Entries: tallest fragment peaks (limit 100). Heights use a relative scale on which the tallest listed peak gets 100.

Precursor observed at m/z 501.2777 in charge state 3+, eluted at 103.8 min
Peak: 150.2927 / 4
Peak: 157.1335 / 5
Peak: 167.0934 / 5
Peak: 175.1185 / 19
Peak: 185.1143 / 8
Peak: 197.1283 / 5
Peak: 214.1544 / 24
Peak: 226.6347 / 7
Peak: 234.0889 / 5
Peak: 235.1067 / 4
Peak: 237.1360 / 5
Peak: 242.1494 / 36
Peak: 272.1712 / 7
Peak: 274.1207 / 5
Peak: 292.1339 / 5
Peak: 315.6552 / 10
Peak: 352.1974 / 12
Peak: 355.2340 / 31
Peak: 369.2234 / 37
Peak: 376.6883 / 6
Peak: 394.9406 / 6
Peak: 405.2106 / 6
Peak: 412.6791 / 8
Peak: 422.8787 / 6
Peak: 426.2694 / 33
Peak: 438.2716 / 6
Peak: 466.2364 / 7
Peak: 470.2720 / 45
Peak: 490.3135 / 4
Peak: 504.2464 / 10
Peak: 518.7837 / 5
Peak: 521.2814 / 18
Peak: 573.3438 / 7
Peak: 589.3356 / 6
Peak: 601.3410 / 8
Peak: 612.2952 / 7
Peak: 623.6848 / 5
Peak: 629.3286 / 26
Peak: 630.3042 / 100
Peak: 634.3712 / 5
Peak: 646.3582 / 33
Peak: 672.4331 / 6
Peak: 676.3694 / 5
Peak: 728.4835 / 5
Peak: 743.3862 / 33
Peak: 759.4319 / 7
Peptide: (cam)-LAIAYGIIC(cam)TPPR
Conf.: moderate
Precursor neutral mass: 1500.811 Da
Assigned peaks: 175.12 [y1+], 185.11 [y3++], 214.15 [a2+], 226.63 [y4-H2O++], 235.11 [int(AY)], 242.15 [b2+], 272.17 [y2+], 274.12 [int(IC(cam))], 315.66 [y5++], 352.20 [y3-NH3+], 355.23 [b3+], 369.22 [y3+], 405.21 [int(IAYG)], 426.27 [b4+], 470.27 [y4+], 589.34 [b5+], 612.30 [y5-H2O+], 630.30 [y5+], 646.36 [b6+], 743.39 [y6+], 759.43 [b7+]

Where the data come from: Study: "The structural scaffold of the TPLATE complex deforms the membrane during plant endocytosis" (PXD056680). Sample organism: Arabidopsis thaliana. The proteins had been digested by trypsin.